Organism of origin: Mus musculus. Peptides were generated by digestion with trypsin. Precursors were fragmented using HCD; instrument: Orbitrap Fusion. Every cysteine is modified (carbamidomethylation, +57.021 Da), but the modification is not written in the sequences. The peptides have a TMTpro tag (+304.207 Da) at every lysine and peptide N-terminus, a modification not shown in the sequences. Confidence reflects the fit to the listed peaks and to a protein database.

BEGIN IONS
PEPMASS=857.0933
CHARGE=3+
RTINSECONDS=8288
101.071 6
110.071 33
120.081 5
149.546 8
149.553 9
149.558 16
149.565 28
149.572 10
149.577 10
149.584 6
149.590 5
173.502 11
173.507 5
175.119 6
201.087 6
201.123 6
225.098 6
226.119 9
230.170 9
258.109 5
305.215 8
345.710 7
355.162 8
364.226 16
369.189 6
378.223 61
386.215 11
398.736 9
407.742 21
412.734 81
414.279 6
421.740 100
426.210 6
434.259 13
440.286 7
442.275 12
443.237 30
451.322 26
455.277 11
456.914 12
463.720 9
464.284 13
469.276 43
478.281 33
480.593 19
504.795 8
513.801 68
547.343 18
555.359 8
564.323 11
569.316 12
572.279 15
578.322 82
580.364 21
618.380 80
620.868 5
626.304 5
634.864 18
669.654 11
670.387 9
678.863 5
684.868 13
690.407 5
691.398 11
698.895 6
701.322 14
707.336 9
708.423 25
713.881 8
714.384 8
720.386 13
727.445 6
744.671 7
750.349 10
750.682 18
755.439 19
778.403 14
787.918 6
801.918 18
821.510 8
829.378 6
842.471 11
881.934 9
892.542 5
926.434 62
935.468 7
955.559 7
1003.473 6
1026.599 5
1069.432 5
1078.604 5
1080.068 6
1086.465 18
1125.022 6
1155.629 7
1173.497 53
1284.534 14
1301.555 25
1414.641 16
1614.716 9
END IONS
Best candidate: ELAHSLAELQSCPQEEGPGGR, 99%
Mods: only the fixed ones; Theoretical neutral mass: 2568.2563 Da; Explained intensity: 65%; Backbone bonds with an ion: 18 of 20; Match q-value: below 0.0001; Source protein: Smoothelin (Smtn, Q921U8); Position in protein: 397-417; Measured neutral mass: 2568.258 Da; Order taken from the database: P18-G20
Peak labels:
* 175.119 = y1
* 386.215 = y4
* 443.237 = y5
* 572.279 = y6
* 701.322 = y7
* 829.378 = y8
* 926.434 = y9
* 463.720 = y9^2+
* 1086.465 = y10
* 1173.497 = y11
* 1301.555 = y12
* 1414.641 = y13
* 1614.716 = y15
* 434.259 = b1
* 547.343 = b2
* 618.380 = b3
* 755.439 = b4
* 378.223 = b4^2+
* 842.471 = b5
* 421.740 = b5^2+
* 955.559 = b6
* 478.281 = b6^2+
* 1026.599 = b7
* 513.801 = b7^2+
* 1155.629 = b8
* 578.322 = b8^2+
* 634.864 = b9^2+
* 698.895 = b10^2+
* 369.189 = y4-NH3
* 426.210 = y5-NH3
* 1069.432 = y10-NH3
* 1284.534 = y12-NH3
* 412.734 = b5-H2O^2+
* 469.276 = b6-H2O^2+
* 504.795 = b7-H2O^2+
* 569.316 = b8-H2O^2+
* 727.445 = a4
* 201.087 = internal-AE
* 201.123 = internal-SL
* 225.098 = internal-HS
* 226.119 = internal-PQ
* 258.109 = internal-QE
* 355.162 = internal-PQE
* 101.071 = imm. Q
* 110.071 = imm. H
* 305.215 = whole tag